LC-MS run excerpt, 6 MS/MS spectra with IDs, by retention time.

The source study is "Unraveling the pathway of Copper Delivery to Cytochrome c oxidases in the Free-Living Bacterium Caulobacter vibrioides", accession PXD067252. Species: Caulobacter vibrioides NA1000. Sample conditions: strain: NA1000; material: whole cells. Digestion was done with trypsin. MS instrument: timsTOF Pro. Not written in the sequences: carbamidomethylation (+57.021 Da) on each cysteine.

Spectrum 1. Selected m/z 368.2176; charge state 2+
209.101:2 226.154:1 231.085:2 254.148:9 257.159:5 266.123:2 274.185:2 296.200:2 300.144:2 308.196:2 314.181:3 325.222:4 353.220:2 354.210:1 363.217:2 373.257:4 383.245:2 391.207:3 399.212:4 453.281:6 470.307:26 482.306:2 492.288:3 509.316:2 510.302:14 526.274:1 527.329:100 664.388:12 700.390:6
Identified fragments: 274.185 (y2 +VR), 373.257 (y3 +V), 470.307 (y4 +P), 527.329 (y5 +G), 664.388 (y6 +H), 209.101 (b2 +AH), 266.123 (b3 +G), 257.159 (y2-NH3), 453.281 (y4-NH3), 510.302 (y5-NH3), 254.148 (internal-GPV), 353.220 (internal-GPVV), 391.207 (internal-HGPV)
Sequences that fit:
1) AHGPVVR, 99%

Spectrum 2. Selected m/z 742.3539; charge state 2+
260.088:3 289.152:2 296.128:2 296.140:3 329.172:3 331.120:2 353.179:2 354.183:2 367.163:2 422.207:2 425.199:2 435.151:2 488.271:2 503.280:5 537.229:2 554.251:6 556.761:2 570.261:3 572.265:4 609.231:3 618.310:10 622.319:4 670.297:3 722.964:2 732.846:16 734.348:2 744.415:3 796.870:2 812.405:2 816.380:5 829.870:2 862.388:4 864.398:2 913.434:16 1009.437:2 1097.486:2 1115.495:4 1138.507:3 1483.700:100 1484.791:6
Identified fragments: 622.319 (y5), 1097.486 (y9), 488.271 (b4), 862.388 (b7 +MQD), 1138.507 (b9 +FE), 1483.700 (prec)
Sequences that fit:
1) RMVTMQDFEQAK, 90%

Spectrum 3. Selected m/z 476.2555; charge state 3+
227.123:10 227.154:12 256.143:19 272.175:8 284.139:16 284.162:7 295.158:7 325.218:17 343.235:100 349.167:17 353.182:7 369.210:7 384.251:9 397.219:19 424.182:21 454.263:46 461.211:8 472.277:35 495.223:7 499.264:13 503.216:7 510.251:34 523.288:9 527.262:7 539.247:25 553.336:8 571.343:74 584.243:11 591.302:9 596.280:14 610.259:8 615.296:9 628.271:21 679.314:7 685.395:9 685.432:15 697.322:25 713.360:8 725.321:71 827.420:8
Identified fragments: 343.235 (y3 +PVK), 472.277 (y4 +E), 571.343 (y5 +V), 591.302 (b10^2), 454.263 (y4-H2O), 553.336 (y5-H2O), 539.247 (b5-H2O), 725.321 (b6-H2O), 256.143 (internal-PW-CO), 284.139 (internal-PW), 527.262 (internal-DKPW)
Sequences that fit:
1) ESDKPWIVEPVK, 90%

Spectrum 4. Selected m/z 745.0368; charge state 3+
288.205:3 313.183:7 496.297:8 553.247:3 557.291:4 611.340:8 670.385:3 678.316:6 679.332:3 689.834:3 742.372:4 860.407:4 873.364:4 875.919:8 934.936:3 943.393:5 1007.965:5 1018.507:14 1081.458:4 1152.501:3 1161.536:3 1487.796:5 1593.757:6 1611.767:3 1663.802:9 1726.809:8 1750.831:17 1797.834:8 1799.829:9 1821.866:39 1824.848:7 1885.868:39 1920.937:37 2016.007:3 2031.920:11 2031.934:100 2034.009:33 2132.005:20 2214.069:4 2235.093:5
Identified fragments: 873.364 (y7), 1081.458 (y9 +HA), 1152.501 (y10 +A), 689.834 (y12^2 +LI), 1663.802 (y15 +ADV), 1750.831 (y16 +S), 875.919 (y16^2), 1821.866 (y17 +A), 1920.937 (y18 +V), 2034.009 (y19 +I), 313.183 (b3 +AQI), 2016.007 (y19-H2O)
Sequences that fit:
1) AQIVASADVLIAHAQSCHADR, 90%
Likely also present: VVFSADRPPSAMTEMDAHLR, 3+, precursor 744.03. Ions: 288.205 (y2), 496.297 (y4), 742.372 (y6), 1611.767 (y14), 1726.809 (y15), 1797.834 (y16), 2031.934 (y18)

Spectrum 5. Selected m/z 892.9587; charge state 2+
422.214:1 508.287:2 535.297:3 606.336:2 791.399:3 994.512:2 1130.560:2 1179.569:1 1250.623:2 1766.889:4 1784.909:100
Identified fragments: 508.287 (y4), 791.399 (y7 +PAD), 1179.569 (y11), 1250.623 (y12 +A), 422.214 (b4), 535.297 (b5 +L), 606.336 (b6 +A), 994.512 (b10), 1784.909 (prec)
Sequences that fit:
1) HLGNLAGSMLPADVYAR, 90%

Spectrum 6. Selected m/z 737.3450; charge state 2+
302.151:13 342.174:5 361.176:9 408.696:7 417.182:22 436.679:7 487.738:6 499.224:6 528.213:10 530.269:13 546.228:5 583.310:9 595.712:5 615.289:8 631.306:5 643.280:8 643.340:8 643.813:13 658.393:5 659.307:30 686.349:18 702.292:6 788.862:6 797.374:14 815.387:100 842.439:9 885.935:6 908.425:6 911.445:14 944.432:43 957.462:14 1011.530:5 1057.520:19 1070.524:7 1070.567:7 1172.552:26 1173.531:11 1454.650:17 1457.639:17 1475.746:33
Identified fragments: 361.176 (y3 +GER), 815.387 (y7), 944.432 (y8 +E), 1057.520 (y9 +L), 1172.552 (y10 +D), 302.151 (b3 +GML), 417.182 (b4 +D), 530.269 (b5 +L), 659.307 (b6 +E), 797.374 (y7-H2O)
Sequences that fit:
1) GMLDLEPLEDGER, 90%